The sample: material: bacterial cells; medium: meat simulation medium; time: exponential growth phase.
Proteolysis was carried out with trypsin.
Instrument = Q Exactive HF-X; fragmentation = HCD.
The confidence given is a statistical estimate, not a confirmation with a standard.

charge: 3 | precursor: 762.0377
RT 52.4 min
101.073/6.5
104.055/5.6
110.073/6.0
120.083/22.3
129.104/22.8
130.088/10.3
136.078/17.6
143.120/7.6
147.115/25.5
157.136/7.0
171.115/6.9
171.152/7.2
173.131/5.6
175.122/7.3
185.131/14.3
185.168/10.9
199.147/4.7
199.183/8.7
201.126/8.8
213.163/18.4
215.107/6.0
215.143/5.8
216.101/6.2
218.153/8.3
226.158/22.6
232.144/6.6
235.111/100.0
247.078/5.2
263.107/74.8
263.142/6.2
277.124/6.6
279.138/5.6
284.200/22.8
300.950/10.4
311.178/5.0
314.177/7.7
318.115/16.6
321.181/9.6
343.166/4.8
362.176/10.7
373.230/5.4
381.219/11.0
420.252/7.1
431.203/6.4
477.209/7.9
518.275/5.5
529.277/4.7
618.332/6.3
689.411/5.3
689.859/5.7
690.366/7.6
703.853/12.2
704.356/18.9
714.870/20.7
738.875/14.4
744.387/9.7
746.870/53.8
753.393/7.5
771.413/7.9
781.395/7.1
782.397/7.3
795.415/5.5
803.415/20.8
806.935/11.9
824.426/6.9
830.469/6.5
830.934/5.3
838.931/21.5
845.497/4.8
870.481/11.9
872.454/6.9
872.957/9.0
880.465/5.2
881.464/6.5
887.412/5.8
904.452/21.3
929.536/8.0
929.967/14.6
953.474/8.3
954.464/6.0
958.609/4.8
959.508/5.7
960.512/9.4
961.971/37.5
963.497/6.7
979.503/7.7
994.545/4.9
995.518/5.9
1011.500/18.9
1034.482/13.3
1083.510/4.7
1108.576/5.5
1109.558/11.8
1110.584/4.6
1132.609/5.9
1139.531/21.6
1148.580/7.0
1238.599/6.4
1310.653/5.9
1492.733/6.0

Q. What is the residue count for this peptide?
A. 19 residues in total.

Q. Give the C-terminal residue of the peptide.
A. K = lysine.

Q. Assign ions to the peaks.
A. 147.115: y1, 218.153: y2, 381.219: y3, 1492.733: y12, 746.870: y12^2, 803.415: y13^2, 838.931: y14^2, 904.452: y15^2, 961.971: y16^2, 1011.500: y17^2, 263.107: b2, 362.176: b3, 477.209: b4, 129.104: y1-H2O, 130.088: y1-NH3, 201.126: y2-NH3, 714.870: y12-CH4SO^2, 771.413: y13-CH4SO^2, 806.935: y14-CH4SO^2, 872.454: y15-CH4SO^2, 929.967: y16-CH4SO^2, 979.503: y17-CH4SO^2, 235.111: a2, 157.136: internal AL-CO, 185.131: internal AL, 215.107: internal VD, 247.078: internal DM, 318.115: internal DMA, 431.203: internal DMAL, 101.073: immonium Q, 104.055: immonium M, 120.083: immonium F, 136.078: immonium Y, 872.957: y15-CH4SO^2 isotope

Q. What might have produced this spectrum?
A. DFVDMALPEDRPEM[+15.9949]LQYAK (confidence 0.98)

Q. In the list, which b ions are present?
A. b2, b3 and b4.